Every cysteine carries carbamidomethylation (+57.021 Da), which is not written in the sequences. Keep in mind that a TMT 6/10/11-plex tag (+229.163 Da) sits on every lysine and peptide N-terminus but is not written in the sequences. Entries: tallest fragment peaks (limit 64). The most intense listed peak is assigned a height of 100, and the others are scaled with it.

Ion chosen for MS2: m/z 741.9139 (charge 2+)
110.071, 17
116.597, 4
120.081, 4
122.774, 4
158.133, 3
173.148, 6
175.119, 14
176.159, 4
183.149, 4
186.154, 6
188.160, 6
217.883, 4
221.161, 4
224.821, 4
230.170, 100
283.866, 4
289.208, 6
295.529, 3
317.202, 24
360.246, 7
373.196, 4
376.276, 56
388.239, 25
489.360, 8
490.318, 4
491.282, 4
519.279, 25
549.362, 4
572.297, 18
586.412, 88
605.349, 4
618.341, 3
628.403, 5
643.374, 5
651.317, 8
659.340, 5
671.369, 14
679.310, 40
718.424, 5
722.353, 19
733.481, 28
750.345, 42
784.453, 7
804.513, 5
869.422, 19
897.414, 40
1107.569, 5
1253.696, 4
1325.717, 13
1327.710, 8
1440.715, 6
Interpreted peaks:
120.081 → immonium F
230.170 → intact tag
289.208 → a1
317.202 → b1
360.246 → a2
376.276 → y1
388.239 → b2
489.360 → y2
491.282 → a3
519.279 → b3
586.412 → y3
651.317 → a4
679.310 → b4
722.353 → a5
733.481 → y4
750.345 → b5
804.513 → y5
869.422 → a6
897.414 → b6
Proposed sequence: SAMCAFPIK
Estimated confidence: 99%
PTMs: only the fixed ones
Monoisotopic mass: 1481.8140 Da
Precursor error: -0.5 ppm
Explained intensity: 73%
Bond coverage: 8 of 8
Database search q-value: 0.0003
Protein match: Hepatocyte growth factor receptor (MET, P08581)
Organism: Homo sapiens
Observed mass: 1481.813 Da
Order not fixed by the main ion series: none

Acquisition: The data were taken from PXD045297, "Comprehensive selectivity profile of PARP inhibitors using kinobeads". The sample derives from Homo sapiens. Proteins were digested with trypsin.